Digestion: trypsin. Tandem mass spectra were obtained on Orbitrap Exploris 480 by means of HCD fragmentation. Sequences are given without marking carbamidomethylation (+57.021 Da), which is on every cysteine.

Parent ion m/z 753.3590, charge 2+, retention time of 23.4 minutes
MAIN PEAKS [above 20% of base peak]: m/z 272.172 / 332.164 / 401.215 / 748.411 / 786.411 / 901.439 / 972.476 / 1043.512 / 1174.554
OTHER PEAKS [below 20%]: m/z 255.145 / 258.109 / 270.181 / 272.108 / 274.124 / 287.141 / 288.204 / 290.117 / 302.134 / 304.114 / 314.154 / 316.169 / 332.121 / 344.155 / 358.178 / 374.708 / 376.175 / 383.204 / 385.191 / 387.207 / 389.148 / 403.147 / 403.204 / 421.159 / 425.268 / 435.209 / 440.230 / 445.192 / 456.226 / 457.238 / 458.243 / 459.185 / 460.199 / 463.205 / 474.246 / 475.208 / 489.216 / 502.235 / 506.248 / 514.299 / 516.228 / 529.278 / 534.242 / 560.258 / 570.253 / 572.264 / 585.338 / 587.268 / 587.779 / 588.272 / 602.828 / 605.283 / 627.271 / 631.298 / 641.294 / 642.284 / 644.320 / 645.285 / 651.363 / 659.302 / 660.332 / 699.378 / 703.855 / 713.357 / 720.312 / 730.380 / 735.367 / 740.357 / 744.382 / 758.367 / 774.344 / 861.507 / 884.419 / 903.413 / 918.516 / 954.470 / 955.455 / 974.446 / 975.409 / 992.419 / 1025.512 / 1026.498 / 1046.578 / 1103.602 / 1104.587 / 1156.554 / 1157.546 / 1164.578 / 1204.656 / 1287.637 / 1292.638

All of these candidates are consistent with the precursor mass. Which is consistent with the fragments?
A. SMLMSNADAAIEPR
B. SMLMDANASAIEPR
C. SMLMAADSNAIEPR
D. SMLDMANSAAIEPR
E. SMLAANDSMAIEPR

Result: C, SMLMAADSNAIEPR. Compare the matched b and y ions: 12 for A, 12 for B, 19 for C, 10 for D and 13 for E.

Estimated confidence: high, 99%
Matched peaks: 255.145 (y2-NH3), 258.109 (AAD internal), 272.172 (y2), 274.124 (MAA internal), 314.154 (b3-H2O), 316.169 (LMA internal), 332.164 (b3), 376.175 (MLM internal), 383.204 (y3-H2O), 387.207 (LMAA internal), 389.148 (MAAD internal), 401.215 (y3), 435.209 (a4), 445.192 (b4-H2O), 463.205 (b4), 506.248 (a5), 514.299 (y4), 516.228 (b5-H2O), 534.242 (b5), 585.338 (y5), 587.268 (b6-H2O), 587.779 (y11 2+), 605.283 (b6), 644.320 (y12 2+), 699.378 (y6), 720.312 (b7), 786.411 (y7), 884.419 (y8-NH3), 901.439 (y8), 954.470 (y9-H2O), 955.455 (y9-NH3), 972.476 (y9), 992.419 (b10), 1025.512 (y10-H2O), 1043.512 (y10), 1174.554 (y11), 1287.637 (y12)